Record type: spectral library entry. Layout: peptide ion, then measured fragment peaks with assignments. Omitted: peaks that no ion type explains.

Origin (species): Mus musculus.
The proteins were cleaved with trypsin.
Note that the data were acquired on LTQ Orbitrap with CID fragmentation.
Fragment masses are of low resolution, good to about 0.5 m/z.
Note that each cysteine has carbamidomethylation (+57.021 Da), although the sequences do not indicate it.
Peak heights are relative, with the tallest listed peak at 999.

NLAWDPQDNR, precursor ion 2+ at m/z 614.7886
x=211.2 y=172 "b2-NH3" | x=228.2 y=447 "b2" | x=299.4 y=519 "b3" | x=485.3 y=352 "b4" | x=558.0 y=284 "y9(2+)" | x=582.4 y=167 "b5-H2O" |
x=629.3 y=788 "y5" | x=630.5 y=297 "y5+i" | x=697.5 y=98 "b6" | x=744.4 y=883 "y6" | x=930.5 y=999 "y7" | x=940.6 y=116 "b8" |
x=1001.6 y=683 "y8"
ID confidence: secure